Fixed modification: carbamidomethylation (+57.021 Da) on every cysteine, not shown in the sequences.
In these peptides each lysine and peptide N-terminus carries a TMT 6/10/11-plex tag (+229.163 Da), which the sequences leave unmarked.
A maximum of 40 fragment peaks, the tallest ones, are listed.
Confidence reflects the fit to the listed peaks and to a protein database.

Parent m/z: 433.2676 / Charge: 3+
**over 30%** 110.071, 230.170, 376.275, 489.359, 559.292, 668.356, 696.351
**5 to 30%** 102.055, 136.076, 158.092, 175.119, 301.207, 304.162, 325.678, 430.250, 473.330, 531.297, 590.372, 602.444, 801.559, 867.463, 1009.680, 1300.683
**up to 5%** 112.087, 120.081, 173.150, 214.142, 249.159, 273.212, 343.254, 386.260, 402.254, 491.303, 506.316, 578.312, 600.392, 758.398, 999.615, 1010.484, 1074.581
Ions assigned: y1 (376.275), y2 (489.359), y3 (602.444), b1 (301.207), b2 (430.250), b3 (559.292), b4 (696.351), a1 (273.212), a2 (402.254), a3 (531.297), a4 (668.356), Imm-E (102.055), Imm-H (110.071), whole tag (230.170)
Candidate: AEEHILK
Probability correct: 0.99
PTMs: only the fixed ones
Theoretical neutral mass: 1296.7807 Da
Mass error: +0.2 ppm
Explained intensity: 77%
Organism: Homo sapiens
Precursor neutral mass: 1296.781 Da
Order taken from the database: none

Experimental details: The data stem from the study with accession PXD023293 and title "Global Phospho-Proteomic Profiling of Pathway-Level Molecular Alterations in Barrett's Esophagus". The sample was prepared from Homo sapiens. The sample: material: esophageal biopsy; multiplexed: Barrett's esophagus, paired adjacent normal and non-Barrett's control biopsies. The digestion used trypsin. Which instrument? Q Exactive HF-X. Note that fragments of known charge are reported as if singly charged.